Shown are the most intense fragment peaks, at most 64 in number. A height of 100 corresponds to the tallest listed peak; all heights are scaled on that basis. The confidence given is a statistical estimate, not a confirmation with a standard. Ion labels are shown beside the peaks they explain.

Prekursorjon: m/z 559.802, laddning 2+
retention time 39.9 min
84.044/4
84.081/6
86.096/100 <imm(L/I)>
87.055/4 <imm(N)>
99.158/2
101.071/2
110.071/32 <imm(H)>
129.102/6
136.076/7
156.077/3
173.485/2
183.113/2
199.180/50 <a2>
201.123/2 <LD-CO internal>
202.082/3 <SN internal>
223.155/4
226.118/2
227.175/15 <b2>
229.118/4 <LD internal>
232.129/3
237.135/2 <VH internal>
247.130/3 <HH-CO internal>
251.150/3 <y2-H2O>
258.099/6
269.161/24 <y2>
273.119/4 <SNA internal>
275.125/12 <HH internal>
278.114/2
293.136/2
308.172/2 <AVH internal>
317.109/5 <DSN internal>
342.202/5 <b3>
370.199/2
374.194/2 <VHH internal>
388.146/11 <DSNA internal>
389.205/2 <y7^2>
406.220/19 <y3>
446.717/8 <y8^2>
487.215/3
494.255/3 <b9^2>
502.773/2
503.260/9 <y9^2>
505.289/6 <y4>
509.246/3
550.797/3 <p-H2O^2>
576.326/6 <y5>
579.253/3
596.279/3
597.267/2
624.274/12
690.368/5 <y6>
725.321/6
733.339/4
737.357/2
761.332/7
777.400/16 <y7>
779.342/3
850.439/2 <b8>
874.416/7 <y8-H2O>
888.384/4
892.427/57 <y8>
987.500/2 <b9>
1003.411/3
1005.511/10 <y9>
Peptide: LLDSNAVHHI
Assignment confidence: 0.99
Close rivals: n/a
Bond coverage: 9 of 9
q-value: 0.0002
Protein: Methionine adenosyltransferase 2 subunit beta (MAT2B, Q9NZL9)
Residues: 72-81
Neutral mass: 1117.589 Da

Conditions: Sample source (organism): Homo sapiens. Sample conditions: run type: fraction series; strain: SK-N-MC expressing HLA-A*02:01; material: cells; health: Ewing sarcoma; treatment: interferon gamma; dose: 100 IU/mL; time: 24 h; extract: HLA class I peptides (bb7.2 immunoprecipitation); fraction: 6. No protease was added before measurement. Note that the data were acquired on Orbitrap Fusion with HCD fragmentation.